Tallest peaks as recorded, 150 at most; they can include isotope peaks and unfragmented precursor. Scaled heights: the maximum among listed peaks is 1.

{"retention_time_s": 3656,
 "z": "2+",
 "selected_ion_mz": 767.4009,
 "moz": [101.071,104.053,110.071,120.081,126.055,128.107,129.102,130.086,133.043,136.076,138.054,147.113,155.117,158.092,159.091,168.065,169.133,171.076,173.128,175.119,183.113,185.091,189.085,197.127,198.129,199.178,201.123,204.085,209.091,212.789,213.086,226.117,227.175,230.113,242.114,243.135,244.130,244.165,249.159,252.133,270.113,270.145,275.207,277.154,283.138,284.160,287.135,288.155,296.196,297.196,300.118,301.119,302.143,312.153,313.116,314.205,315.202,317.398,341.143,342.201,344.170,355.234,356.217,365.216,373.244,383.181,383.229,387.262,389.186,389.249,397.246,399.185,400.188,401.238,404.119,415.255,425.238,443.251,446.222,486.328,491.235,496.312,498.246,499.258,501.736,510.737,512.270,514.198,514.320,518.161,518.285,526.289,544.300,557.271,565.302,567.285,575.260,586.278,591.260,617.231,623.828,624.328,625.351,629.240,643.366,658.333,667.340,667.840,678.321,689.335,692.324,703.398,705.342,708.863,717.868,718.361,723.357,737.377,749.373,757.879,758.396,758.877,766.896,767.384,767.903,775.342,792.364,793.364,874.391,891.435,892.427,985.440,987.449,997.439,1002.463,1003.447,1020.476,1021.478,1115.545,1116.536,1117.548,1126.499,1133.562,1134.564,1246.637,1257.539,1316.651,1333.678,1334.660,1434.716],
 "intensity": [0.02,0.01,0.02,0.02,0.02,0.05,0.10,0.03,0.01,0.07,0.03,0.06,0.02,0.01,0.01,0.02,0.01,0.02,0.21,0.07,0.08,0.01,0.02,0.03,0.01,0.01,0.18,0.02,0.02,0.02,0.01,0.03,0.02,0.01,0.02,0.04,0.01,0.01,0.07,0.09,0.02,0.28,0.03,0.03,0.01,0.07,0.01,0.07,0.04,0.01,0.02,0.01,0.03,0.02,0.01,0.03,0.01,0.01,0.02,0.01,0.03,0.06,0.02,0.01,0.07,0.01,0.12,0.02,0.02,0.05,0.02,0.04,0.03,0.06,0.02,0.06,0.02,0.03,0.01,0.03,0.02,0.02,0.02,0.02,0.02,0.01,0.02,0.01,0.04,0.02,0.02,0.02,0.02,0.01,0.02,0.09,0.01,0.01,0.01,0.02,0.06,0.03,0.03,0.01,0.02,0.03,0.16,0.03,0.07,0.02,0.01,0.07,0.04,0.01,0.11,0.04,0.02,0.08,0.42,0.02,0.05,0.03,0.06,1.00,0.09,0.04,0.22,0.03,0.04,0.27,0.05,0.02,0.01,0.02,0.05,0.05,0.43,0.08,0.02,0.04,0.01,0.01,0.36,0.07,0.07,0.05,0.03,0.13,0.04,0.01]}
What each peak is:
y1 +K	147.113
y2 +K	275.207
y3 +N	389.249
y5 +C[+57.0215]E	678.321
y6 +N	792.364
y7 +V	891.435
y7++	446.222
y8 +E	1020.476
y8++	510.737
y9 +L	1133.562
y9++	567.285
y10 +L	1246.637
y10++	623.828
y11 +S	1333.678
y11++	667.340
y12 +T	1434.716
y12++	717.868
b2 +VT	201.123
b3 +S	288.155
b4 +L	401.238
b5 +L	514.320
b6 +E	643.366
y1-H2O	129.102
y1-NH3	130.086
y6-NH3	775.342
y8-H2O	1002.463
y8-NH3	1003.447
y8-H2O++	501.736
y9-H2O	1115.545
y9-NH3	1116.536
y11-NH3	1316.651
y11-H2O++	658.333
y12-H2O++	708.863
b2-H2O	183.113
b3-H2O	270.145
b4-H2O	383.229
b5-H2O	496.312
b6-H2O	625.351
a2	173.128
a4	373.244
a5	486.328
p-H2O++	758.396
int TS-H2O	171.076
int TS	189.085
int LL-CO	199.178
int LL	227.175
int LE	243.135
int SLL-H2O	296.196
int SLL	314.205
int LEV	342.201
int LLE	356.217
int NC[+57.0215]E	404.119
int TSLL	415.255
int SLLE	443.251
immonium C(cam)	133.043
int SLL-H2O M+1	297.196
y10++ M+1	624.328
y11++ M+1	667.840
y6 M+1	793.364
y8 M+1	1021.478
y9-NH3 M+1	1117.548
y9 M+1	1134.564
First choice: VTSLLEVNC[+57.0215]ENKK
Probability correct: 99%
Modified residues: carbamidomethylation on C9
Molecular formula: C64H112N18O23S
Theoretical neutral mass: 1532.7868 Da
Intensity explained: 55%
Protein match: Platelet glycoprotein Ib alpha chain (Gp1ba, O35930)
Residues: 25-37
Species: Mus musculus
Measured neutral mass: 1532.787 Da

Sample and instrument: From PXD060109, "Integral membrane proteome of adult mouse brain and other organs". Sample source (organism): Mus musculus. Sample conditions: genotype: wild type; material: spleen; extract: integral membrane fraction (carbonate-extracted); time: adult. Peptides were produced with trypsin as the protease.